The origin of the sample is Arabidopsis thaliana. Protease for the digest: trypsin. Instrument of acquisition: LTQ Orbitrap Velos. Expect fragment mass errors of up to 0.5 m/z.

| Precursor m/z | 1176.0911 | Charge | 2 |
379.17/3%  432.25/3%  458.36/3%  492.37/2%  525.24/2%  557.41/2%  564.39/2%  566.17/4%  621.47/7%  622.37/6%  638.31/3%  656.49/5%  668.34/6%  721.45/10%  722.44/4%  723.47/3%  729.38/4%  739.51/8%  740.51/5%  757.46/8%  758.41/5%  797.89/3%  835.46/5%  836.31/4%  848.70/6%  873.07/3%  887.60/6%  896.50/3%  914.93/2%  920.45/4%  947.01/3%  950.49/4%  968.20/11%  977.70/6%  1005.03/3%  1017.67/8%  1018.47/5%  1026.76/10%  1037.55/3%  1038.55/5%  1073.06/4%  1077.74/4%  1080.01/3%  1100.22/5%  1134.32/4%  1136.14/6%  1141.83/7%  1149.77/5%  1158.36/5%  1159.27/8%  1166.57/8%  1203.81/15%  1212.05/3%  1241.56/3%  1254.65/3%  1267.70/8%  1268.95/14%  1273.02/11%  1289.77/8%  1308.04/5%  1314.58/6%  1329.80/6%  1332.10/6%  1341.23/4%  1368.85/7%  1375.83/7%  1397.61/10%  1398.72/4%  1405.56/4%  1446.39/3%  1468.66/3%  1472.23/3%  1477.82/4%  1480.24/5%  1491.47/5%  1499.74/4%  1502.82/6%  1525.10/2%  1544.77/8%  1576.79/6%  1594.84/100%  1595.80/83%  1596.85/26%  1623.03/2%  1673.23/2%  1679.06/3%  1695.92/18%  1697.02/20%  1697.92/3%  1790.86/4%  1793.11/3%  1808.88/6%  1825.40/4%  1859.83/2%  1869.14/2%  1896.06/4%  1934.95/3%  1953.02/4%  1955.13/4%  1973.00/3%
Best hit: LWVGSLTPETTESDLTELFGR
Chance of being right: 99%
Lower-ranked matches: none
Chemical formula: C105H163N25O36 | Monoisotopic mass: 2350.1693 Da | Mass error: -0.7 ppm | Bonds covered: 16 of 20 | Measured neutral mass: 2350.168 Da
What each peak is: [(492.37, "y4+"), (621.47, "y5+"), (656.49, "b6+"), (722.44, "y6+"), (739.51, "b7-H2O+"), (757.46, "b7+"), (758.41, "b7+ M+1"), (835.46, "y7+"), (950.49, "y8+"), (968.20, "y18-H2O++"), (1026.76, "y19++"), (1037.55, "y9+"), (1166.57, "y10+"), (1267.70, "y11+"), (1368.85, "y12+"), (1576.79, "y14-H2O+"), (1594.84, "y14+"), (1595.80, "y14+ M+1"), (1695.92, "y15+"), (1697.02, "y15+ M+1"), (1790.86, "y16-H2O+"), (1808.88, "y16+"), (1896.06, "y17+"), (1934.95, "y18-H2O+"), (1953.02, "y18+"), (1955.13, "b18-H2O+"), (1973.00, "b18+")]